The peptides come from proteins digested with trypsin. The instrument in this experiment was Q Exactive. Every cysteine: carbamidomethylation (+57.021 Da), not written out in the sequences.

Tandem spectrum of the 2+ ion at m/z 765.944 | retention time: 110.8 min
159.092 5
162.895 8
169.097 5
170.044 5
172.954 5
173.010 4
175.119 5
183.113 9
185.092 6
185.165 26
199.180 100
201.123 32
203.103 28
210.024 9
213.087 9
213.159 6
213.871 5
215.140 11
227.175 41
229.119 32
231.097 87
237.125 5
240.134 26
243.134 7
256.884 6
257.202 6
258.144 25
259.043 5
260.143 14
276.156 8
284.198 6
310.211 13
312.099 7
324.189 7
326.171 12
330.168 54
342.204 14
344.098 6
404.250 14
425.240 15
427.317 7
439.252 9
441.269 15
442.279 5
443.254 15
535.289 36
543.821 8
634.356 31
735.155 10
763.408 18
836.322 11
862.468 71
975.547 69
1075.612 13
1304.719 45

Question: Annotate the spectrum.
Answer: 185.165 [internal VL-CO]; 199.180 [a2]; 201.123 [internal EV-CO]; 203.103 [internal TE-CO]; 213.087 [internal TE-H2O]; 213.159 [internal VL]; 215.140 [internal IT]; 227.175 [b2]; 229.119 [internal EV]; 231.097 [internal TE]; 258.144 [y2-H2O]; 260.143 [internal MK]; 276.156 [y2]; 310.211 [b3-H2O]; 324.189 [internal EVL-H2O]; 330.168 [internal TEV]; 342.204 [internal EVL]; 404.250 [y3]; 439.252 [b4-H2O]; 441.269 [internal EVLV]; 535.289 [y4]; 634.356 [y5]; 763.408 [y6]; 862.468 [y7]; 975.547 [y8]; 1304.719 [y11]

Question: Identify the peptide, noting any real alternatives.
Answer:
1. LITEVLVEVMKEK: 99%

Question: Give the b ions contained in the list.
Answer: b2.

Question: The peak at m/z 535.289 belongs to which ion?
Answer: m/z: 535.289 | Ion: y4 | Description: the last 4 residues (MKEK), charge 1+

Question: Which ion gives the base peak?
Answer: For m/z 199.180, the assignment is a2: the first 2 residues (LI), charge 1+, minus CO.